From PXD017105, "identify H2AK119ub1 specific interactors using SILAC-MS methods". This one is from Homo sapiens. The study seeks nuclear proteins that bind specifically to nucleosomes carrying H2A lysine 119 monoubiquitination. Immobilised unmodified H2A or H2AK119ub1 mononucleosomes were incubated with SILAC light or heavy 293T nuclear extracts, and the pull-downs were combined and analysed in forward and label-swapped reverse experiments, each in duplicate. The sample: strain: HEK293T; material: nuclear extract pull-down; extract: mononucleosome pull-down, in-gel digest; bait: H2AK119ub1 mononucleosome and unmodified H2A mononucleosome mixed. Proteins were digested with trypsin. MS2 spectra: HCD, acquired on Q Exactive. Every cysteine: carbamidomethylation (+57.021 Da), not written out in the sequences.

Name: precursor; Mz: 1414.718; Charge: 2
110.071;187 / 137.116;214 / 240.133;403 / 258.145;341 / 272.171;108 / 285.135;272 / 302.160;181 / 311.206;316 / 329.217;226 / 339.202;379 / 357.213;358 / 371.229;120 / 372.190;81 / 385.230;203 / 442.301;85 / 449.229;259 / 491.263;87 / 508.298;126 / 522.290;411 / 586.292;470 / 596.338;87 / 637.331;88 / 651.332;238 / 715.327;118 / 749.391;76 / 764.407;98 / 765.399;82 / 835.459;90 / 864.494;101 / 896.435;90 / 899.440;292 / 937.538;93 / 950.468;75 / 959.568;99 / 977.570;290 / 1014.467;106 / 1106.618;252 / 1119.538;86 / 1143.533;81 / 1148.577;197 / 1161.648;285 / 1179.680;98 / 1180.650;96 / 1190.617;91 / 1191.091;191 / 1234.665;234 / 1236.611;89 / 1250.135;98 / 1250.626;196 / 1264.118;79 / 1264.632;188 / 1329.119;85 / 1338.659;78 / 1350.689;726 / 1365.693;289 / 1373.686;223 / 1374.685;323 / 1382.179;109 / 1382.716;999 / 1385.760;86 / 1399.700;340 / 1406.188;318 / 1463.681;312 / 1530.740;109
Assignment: VGTVIGSNK[Label:13C(6)15N(2)]LEQMPSK[Label:13C(6)15N(2)]EDAIEHFM[Oxidation]K[Label:13C(6)15N(2)]
ID confidence: 99%
Modifications: a heavy SILAC label on K9, a heavy SILAC label on K16, oxidation on M24 and a heavy SILAC label on K25
Theoretical neutral mass: 2827.4310 Da
Intensity explained: 67%
Bonds covered: 14 of 24
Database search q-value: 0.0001
Organism: Homo sapiens
Ions assigned: 1382.716 is parent-64^2, 586.292 is y4, 522.290 is y4-64, 240.133 is b3-18, 339.202 is b4-18, 357.213 is b4, 258.145 is b3, 1399.700 is y12-64, 1406.188 is parent-17^2, 1463.681 is y12, 899.440 is y7, 977.570 is b10, 1365.693 is b13, 285.135 is y2-17, 449.229 is y3, 1106.618 is b11, 651.332 is y5-64, 1234.665 is b12, 329.217 is a4, 137.116 is y1-18, 385.230 is y3-64, 110.071 is immonium H, 302.160 is y2, 371.229 is int. GTVI, 715.327 is y5, 1530.740 is y13-64, 1014.467 is y8, 864.494 is b9, 959.568 is b10-18, 764.407 is y6-64, 1190.617 is b22^2, 1236.611 is y21^2, 596.338 is b7-18, 1329.119 is b24-17^2, 1143.533 is y9, 1264.118 is b23^2, 950.468 is y8-64